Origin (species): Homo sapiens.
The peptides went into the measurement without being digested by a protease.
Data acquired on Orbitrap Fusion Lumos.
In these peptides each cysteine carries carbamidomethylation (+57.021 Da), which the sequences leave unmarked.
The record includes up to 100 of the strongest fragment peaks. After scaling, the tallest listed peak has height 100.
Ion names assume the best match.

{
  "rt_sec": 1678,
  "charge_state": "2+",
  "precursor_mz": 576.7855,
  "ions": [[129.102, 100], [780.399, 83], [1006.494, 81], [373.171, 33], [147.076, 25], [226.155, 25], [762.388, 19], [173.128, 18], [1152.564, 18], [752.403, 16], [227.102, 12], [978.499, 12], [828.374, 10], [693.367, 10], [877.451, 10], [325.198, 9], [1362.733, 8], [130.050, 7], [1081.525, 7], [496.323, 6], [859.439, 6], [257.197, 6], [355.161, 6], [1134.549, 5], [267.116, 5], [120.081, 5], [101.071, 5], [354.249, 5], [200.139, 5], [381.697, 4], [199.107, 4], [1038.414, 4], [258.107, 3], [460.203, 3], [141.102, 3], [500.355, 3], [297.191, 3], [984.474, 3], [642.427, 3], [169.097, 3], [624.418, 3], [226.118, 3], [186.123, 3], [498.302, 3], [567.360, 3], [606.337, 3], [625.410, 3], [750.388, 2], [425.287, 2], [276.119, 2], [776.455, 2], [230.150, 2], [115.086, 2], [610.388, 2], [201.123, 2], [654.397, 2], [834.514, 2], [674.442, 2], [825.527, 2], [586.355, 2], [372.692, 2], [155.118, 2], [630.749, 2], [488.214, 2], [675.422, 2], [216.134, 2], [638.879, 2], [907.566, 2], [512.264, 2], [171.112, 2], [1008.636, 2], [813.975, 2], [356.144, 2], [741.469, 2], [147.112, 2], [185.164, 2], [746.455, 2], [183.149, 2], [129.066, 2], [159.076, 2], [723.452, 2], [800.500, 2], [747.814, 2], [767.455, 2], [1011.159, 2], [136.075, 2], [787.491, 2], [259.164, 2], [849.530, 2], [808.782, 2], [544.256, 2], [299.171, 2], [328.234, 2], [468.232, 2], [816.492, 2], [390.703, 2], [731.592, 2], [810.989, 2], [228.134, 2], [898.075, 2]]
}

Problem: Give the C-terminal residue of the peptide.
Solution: Residue: glutamine (Q).

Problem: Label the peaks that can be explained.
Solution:
101.071  Imm-Q
129.066  y1-18
130.050  y1-17
141.102  a2
147.076  y1
169.097  b2
199.107  int PE-28
227.102  int PE
258.107  y2-18
276.119  y2
325.198  b3
355.161  y3-18
356.144  y3-17
373.171  y3
381.697  b8-18^2+
390.703  b8^2+
460.203  y4
606.337  b6
693.367  b7
752.403  a8
762.388  b8-18
780.399  b8
828.374  y8
859.439  b9-18
877.451  b9
978.499  a10
984.474  y9
1006.494  b10
1081.525  y10
1152.564  parent

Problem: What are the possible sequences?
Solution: APRPPSSSPEQ, probability 0.99

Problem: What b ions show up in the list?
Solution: b2, b3, b6, b7, b8, b9 and b10.